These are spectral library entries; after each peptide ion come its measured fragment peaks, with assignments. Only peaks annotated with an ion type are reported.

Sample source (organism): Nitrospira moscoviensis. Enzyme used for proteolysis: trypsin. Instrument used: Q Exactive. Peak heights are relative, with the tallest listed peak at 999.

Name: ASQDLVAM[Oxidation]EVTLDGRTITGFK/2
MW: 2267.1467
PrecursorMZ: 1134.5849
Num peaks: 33
216.098 126 int SQ
229.118 234 int DL
244.093 363 int QD
269.125 112 b3-H2O
287.136 108 b3
328.188 220 int DLV
331.126 312 int SQD
351.203 234 y3
357.177 183 int QDL
384.153 125 b4-H2O
402.162 724 b4
444.209 150 int SQDL
452.254 326 y4
487.253 408 a5
497.234 255 b5-H2O
515.245 481 b5
596.305 153 b6-H2O
614.317 193 b6
685.355 114 b7
879.507 999 y8
994.532 257 y9
1102.581 162 precursor-CH4SO(2+)
1107.625 218 y10
1208.665 548 y11
1307.735 419 y12
1418.762 116 y13-H2O
1436.776 329 y13
1519.810 388 y14-CH4SO
1583.815 123 y14
1590.854 745 y15-CH4SO
1654.855 267 y15
1689.929 224 y16-CH4SO
1753.939 138 y16
Estimated confidence: high, 99%

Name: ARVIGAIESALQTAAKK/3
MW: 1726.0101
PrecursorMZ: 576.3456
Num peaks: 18
129.103 999 y1-H2O
130.087 283 y1-NH3
147.113 361 y1
242.150 63 int IGA
275.208 69 y2
518.335 101 y5
540.364 74 a6
568.359 370 b6
628.383 66 y6-H2O
629.367 77 y6-NH3
646.399 82 y6
653.449 76 a7
681.446 180 b7
759.481 87 y7
810.490 86 b8
879.509 69 b9-H2O
917.541 87 y9
968.563 88 b10
Estimated confidence: high, 99%

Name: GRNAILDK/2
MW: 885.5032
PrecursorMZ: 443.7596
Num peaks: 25
84.082 863 imm K-NH3
86.097 999 imm L/I
88.040 130 imm D
101.108 65 imm K
129.103 770 y1-H2O
130.087 804 y1-NH3
147.113 912 y1
197.104 121 b2-NH3
214.130 82 b2
229.119 70 int LD
244.129 135 y2-H2O
245.113 110 y2-NH3
262.140 571 y2
311.147 49 b3-NH3
328.173 74 b3
371.215 69 a4
375.224 129 y3
382.184 102 b4-NH3
399.210 351 b4
484.300 315 a5
495.267 36 b5-NH3
512.295 679 b5
597.384 297 a6
625.379 230 b6
740.406 280 b7
Estimated confidence: high, 99%